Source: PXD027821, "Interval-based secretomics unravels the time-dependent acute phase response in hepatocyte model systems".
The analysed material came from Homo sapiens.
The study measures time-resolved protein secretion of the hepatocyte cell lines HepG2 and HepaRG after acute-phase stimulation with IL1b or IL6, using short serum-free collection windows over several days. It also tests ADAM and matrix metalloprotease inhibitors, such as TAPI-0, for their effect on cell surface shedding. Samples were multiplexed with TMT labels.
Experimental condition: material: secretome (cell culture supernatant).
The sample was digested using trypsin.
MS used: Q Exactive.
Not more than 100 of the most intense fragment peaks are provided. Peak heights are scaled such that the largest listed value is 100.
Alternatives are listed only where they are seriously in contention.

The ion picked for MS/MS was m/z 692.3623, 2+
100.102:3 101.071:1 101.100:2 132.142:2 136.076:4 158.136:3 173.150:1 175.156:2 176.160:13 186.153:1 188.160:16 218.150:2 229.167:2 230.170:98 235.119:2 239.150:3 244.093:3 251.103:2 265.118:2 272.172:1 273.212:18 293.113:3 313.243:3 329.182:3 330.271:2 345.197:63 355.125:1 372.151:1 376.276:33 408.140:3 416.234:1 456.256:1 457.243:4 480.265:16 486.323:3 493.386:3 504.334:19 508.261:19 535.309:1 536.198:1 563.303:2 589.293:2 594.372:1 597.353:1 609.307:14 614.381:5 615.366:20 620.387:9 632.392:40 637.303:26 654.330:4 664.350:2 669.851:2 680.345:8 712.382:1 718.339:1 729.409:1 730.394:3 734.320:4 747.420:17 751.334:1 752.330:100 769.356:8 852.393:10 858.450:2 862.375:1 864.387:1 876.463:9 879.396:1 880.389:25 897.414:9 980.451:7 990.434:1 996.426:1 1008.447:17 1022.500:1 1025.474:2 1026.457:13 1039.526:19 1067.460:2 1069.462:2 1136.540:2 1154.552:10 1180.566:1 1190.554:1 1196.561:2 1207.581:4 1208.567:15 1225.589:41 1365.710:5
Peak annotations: immonium Q (101.071), immonium Y (136.076), whole tag (230.170), int DQ (244.093), int YE-CO (265.118), int YE (293.113), b1 (345.197), int DQQ (372.151), y1 (376.276), int YED (408.140), a2 (480.265), y2-H2O (486.323), y2 (504.334), b2 (508.261), int YEDQ (536.198), a3 (609.307), y3-H2O (614.381), y3-NH3 (615.366), y3 (632.392), b3 (637.303), y4-H2O (729.409), y4-NH3 (730.394), b4-H2O (734.320), y4 (747.420), b4 (752.330), a5 (852.393), y5-H2O (858.450), b5-H2O (862.375), y5 (876.463), b5 (880.389), a6 (980.451), b6-H2O (990.434), b6 (1008.447), y6-NH3 (1022.500), y6 (1039.526)
Suggested sequence: [TMT6plex]-DYEDQQK[TMT6plex] (0.99)
Modifications: a TMT 6/10/11-plex tag on the N-terminus and a TMT 6/10/11-plex tag on K7 | Calculated mass: 1382.7084 Da | Backbone bonds with an ion: 6 of 6 | Observed mass: 1382.710 Da | Order not fixed by the main ion series: none